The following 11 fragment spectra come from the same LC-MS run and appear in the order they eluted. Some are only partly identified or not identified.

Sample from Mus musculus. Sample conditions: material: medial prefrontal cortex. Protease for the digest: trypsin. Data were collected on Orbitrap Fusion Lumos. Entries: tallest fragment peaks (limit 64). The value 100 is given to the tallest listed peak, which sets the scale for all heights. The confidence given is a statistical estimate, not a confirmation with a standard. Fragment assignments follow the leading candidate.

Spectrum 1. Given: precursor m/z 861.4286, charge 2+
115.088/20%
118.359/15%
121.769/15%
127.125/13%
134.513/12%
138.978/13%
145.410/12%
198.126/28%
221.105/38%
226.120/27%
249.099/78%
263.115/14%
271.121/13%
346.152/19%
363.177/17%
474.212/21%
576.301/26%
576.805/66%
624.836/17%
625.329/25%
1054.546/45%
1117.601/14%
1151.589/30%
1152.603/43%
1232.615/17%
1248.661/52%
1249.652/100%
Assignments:
y(9) 1054.546
y(10) +P 1151.589
y(10)²⁺ 576.301
y(11) +P 1248.661
y(11)²⁺ 624.836
b(2) +Q[-17.0265]H 249.099
b(3) +P 346.152
b(4) +Q 474.212
a(2) 221.105
internal PQ-CO 198.126
internal PQ 226.120
internal HPQ 363.177
Proposed peptide: Q[-17.0265]HPQPPPAQNQNQVR
Estimated confidence: 35%

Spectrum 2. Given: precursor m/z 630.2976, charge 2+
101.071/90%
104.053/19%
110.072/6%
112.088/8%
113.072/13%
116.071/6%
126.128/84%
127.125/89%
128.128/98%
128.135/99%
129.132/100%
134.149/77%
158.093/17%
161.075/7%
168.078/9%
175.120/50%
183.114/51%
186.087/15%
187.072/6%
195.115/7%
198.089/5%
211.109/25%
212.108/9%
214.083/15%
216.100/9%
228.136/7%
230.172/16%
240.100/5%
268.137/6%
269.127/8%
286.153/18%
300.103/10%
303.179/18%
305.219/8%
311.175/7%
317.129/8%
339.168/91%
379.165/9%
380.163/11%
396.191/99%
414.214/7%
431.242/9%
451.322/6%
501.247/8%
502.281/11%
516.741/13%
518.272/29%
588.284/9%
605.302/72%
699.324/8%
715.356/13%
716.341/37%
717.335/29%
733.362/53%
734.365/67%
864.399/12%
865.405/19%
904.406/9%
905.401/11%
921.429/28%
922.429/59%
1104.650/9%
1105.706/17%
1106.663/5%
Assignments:
y(1) +R 175.120
y(2) +Q 303.179
y(3) +Q 431.242
y(4) +S 518.272
y(5) +S 605.302
y(6) +Q 733.362
y(7) +M 864.399
y(8) +G 921.429
b(2) +QV 228.136
b(3) +Q[-17.0265] 339.168
b(4) +G 396.191
y(1)-NH3 158.093
y(2)-NH3 286.153
y(3)-NH3 414.214
y(4)-NH3 501.247
y(5)-NH3 588.284
y(6)-H2O 715.356
y(6)-NH3 716.341
y(8)-NH3 904.406
b(2)-NH3 211.109
b(4)-NH3 379.165
a(1) 101.071
a(3) 311.175
internal QS-H2O 198.089
internal QS 216.100
internal Q[-17.0265]GM 300.103
internal GMQ 317.129
Imm-M 104.053
Imm-R-NH3 112.088
Proposed peptide: QVQ[-17.0265]GMQSSQQR
Estimated confidence: 55%
Other candidates: Q[-17.0265]VQGMQSSQQR, 20%
Localization is not certain.

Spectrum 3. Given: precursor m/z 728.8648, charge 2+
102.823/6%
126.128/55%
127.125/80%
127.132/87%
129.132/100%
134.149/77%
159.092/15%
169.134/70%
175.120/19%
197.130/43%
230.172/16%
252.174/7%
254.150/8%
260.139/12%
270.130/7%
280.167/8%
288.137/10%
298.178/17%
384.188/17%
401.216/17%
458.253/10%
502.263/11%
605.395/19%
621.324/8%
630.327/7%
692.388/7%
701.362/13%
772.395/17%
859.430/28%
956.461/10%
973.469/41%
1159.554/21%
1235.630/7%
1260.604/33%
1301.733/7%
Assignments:
y(1) +R 175.120
y(3) +PE 401.216
y(4) +T 502.263
y(5) +Q 630.327
y(6) +A 701.362
y(7) +A 772.395
y(8) +S 859.430
y(9) +N 973.469
y(10) +W 1159.554
y(11) +T 1260.604
b(2) +PV 197.130
b(3) +T 298.178
y(3)-NH3 384.188
b(3)-H2O 280.167
a(2) 169.134
internal TW-CO 260.139
internal TW 288.137
Imm-W 159.092
Proposed peptide: PVTWNSAAQTPER
Estimated confidence: 99%

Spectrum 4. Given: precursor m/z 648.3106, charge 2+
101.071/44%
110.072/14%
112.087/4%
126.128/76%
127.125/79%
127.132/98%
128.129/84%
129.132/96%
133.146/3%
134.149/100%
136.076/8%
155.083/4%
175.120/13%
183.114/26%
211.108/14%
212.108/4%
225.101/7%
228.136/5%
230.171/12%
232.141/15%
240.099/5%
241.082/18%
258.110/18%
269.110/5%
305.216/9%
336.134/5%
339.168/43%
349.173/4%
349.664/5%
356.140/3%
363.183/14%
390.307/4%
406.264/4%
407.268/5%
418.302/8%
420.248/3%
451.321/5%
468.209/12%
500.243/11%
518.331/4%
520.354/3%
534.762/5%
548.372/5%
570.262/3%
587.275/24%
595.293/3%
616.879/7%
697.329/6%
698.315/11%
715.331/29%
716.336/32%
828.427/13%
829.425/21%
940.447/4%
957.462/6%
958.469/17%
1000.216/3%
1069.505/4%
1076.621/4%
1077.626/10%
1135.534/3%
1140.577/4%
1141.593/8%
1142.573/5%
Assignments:
y(1) +R 175.120
y(2) +G 232.141
y(3) +M 363.183
y(4) +H 500.243
y(5) +S 587.275
y(6) +Q 715.331
y(7) +I 828.427
y(8) +E 957.462
b(2) +QV 228.136
b(3) +Q[-17.0265] 339.168
b(4) +E 468.209
y(6)-H2O 697.329
y(6)-NH3 698.315
b(2)-NH3 211.108
a(1) 101.071
internal SHM 356.140
Imm-H 110.072
Imm-R-NH3 112.087
Proposed peptide: QVQ[-17.0265]EIQSHMGR
Estimated confidence: 30%
Other candidates: Q[-17.0265]VQEIQSHMGR, 5%
Localization is not certain.

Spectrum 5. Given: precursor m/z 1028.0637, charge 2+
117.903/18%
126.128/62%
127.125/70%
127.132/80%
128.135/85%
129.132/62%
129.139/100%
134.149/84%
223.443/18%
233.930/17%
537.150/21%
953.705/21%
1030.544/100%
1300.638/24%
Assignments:
y(8) 1030.544
b(11) 1300.638
Proposed peptide: IPKLTQDDLEM[+15.9949]VRPARR selected as M+1
Estimated confidence: 25%
Other candidates: IP[+15.9949]KLTQDDLEMVRPARR selected as M+1, 5%
Localization is not certain.

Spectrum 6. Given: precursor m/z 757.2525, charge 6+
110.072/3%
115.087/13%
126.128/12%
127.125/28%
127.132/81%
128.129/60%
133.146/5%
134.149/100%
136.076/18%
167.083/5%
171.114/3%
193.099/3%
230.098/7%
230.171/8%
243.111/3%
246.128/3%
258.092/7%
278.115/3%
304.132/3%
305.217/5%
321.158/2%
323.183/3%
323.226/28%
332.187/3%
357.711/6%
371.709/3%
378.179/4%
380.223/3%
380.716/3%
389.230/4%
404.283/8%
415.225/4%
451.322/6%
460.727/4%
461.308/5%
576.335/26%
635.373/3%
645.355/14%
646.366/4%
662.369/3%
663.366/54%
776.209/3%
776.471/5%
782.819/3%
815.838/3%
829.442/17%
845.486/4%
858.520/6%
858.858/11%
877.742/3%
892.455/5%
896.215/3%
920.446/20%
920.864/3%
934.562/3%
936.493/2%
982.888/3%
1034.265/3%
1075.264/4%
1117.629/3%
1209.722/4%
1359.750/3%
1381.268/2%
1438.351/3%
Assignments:
y(7) 845.486
b(6) 645.355
Imm-H 110.072
Proposed peptide: FGIIDVTEVQ[+0.9840]IFIIIMHLLAVIGGPPFWQSM[+15.9949]IPVLNIQMK
Estimated confidence: 10%
Other candidates: FGIIDVTEVQIFIIIMHLLAVIGGPPFWQ[+0.9840]SM[+15.9949]IPVLNIQMK, 5%; FGIIDVTEVQIFIIIMHLLAVIGGPPFWQSM[+15.9949]IPVLN[+0.9840]IQMK, 5%; FGIIDVTEVQIFIIIMHLLAVIGGPPFWQSM[+15.9949]IPVLNIQMK selected as M+1, 5%
A deamidated peptide is hard to tell from a heavier isotope of the unmodified one.

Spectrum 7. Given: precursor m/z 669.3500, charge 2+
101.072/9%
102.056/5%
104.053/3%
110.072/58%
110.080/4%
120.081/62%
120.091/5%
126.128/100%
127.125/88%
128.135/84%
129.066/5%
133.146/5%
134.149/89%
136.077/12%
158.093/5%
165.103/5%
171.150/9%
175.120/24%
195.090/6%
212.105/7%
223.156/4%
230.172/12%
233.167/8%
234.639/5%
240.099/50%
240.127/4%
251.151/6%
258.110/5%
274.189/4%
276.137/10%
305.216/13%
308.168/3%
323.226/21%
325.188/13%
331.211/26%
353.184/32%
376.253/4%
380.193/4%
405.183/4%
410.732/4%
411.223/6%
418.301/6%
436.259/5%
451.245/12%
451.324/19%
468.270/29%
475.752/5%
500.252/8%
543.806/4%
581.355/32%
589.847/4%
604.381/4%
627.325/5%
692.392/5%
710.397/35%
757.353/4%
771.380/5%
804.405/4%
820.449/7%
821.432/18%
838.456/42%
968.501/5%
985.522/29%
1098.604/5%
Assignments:
y(1) +R 175.120
y(2) +V 274.189
y(3) +G 331.211
y(4) +H 468.270
y(5) +L 581.355
y(6) +E 710.397
y(7) +Q 838.456
y(8) +F 985.522
y(9) +L 1098.604
b(2) +QQ[-17.0265] 240.099
b(3) +L 353.184
b(4) +F 500.252
b(6) +QE 757.353
y(1)-NH3 158.093
y(4)-NH3 451.245
y(6)-H2O 692.392
y(7)-H2O 820.449
y(7)-NH3 821.432
y(7)-H2O²⁺ 410.732
y(7)-NH3²⁺ 411.223
y(8)-NH3 968.501
a(1) 101.072
a(2) 212.105
a(3) 325.188
internal HG 195.090
internal LH-CO 223.156
internal LH 251.151
internal QE 258.110
internal FQ 276.137
internal ELH 380.193
Imm-E 102.056
Imm-H 110.072
Imm-F 120.081
Proposed peptide: QQ[-17.0265]LFQELHGVR
Estimated confidence: 30%
Other candidates: Q[-17.0265]QLFQELHGVR, 10%
Localization is not certain.

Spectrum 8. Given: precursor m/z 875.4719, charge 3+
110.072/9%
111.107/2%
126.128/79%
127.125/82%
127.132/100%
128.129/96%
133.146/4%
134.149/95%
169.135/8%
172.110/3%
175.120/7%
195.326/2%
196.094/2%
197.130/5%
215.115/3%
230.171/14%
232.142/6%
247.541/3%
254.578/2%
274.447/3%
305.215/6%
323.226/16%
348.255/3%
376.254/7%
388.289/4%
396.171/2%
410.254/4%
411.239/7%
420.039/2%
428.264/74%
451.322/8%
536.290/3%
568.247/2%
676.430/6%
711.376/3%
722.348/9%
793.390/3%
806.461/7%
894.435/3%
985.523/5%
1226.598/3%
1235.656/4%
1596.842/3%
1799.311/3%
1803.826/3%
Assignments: none
Proposed peptide: no confident match

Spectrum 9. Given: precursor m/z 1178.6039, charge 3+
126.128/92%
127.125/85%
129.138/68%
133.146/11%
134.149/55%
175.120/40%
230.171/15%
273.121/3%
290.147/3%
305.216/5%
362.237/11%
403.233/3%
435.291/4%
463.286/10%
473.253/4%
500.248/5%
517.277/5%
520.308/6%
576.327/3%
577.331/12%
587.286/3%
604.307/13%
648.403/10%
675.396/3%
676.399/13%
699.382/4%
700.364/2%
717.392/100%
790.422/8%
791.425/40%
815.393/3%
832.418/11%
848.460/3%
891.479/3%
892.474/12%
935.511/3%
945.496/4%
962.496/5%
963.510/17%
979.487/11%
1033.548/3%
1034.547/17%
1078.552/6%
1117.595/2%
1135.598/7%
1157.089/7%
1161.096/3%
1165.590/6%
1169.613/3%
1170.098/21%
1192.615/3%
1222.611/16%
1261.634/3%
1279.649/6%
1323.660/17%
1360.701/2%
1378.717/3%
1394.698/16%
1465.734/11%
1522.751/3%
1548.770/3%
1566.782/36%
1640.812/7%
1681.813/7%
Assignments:
y(1) +R 175.120
y(5) 604.307
y(6) +L 717.392
y(11) 1261.634
b(7) 832.418
b(28)²⁺ 1522.751
y(5)-NH3 587.286
y(6)-H2O 699.382
y(6)-NH3 700.364
b(7)-NH3 815.393
Proposed peptide: RQ[+0.9840]IQAAYSILSEVQQPVSQGSSESQILDLSNR selected as M+1
Estimated confidence: 10%
Other candidates: RQIQ[+0.9840]AAYSILSEVQQPVSQGSSESQILDLSNR selected as M+1, 10%; PFFGSSANINQISGKIM[+15.9949]SGEEVLARLTGHWDR, 10%; RQIQAAYSILSEVQ[+0.9840]QPVSQGSSESQILDLSNR selected as M+1, 10%

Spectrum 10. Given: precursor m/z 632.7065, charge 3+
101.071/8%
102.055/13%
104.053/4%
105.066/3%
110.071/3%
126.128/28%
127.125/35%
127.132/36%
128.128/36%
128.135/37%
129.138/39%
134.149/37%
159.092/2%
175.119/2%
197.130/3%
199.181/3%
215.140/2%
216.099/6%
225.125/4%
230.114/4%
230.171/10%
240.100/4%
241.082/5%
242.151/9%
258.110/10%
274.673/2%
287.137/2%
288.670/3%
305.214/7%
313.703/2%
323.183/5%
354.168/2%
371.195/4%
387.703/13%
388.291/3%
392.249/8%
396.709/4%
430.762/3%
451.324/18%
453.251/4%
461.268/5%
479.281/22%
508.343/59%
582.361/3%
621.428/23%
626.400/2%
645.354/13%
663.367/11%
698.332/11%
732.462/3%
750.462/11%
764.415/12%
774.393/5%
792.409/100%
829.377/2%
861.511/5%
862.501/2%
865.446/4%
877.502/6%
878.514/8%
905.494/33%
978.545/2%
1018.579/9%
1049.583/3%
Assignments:
y(1) +R 175.119
b(3) +GTG 216.099
b(4) +A 287.137
b(7) +LLL 626.400
Imm-Q 101.071
Proposed peptide: GTGALLLRGSVQASGRVPR selected as M+1
Estimated confidence: 30%

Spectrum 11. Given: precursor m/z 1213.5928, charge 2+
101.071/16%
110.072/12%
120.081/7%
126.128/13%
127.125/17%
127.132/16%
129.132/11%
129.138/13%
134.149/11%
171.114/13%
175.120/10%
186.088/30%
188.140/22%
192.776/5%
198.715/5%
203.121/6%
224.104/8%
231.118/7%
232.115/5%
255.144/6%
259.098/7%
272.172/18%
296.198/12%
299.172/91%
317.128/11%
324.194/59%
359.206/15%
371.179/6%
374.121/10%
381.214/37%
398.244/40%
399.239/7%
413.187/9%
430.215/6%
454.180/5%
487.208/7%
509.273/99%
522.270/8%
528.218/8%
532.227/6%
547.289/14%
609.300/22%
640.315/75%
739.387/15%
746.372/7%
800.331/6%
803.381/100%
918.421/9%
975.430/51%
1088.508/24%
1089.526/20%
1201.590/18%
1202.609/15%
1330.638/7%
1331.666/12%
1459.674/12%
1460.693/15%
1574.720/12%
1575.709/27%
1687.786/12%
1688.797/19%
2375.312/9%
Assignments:
y(1) +R 175.120
y(2) +P 272.172
y(3) +S 359.206
y(4) +Y 522.270
y(5) +S 609.300
y(6) +H 746.372
y(7) +G 803.381
y(8) +D 918.421
y(9) +G 975.430
y(10) +L 1088.508
y(11) +L 1201.590
y(12) +E 1330.638
y(13) +E 1459.674
y(14) +D 1574.720
y(15) +I 1687.786
b(4) 398.244
b(5) +Q[-17.0265] 509.273
b(6) +M 640.315
b(7) +V 739.387
y(2)-NH3 255.144
b(3)-NH3 324.194
b(4)-NH3 381.214
a(1) 101.071
internal LG 171.114
internal MV-CO 203.121
internal MV 231.118
internal DEE 374.121
internal LGQ[-17.0265]M 413.187
internal IDEE 487.208
Imm-H 110.072
y(15) iso1 1688.797
Proposed peptide: QVLGQ[-17.0265]MVIDEELLGDGHSYSPR
Estimated confidence: 45%
Other candidates: Q[-17.0265]VLGQMVIDEELLGDGHSYSPR, 15%
Localization is not certain.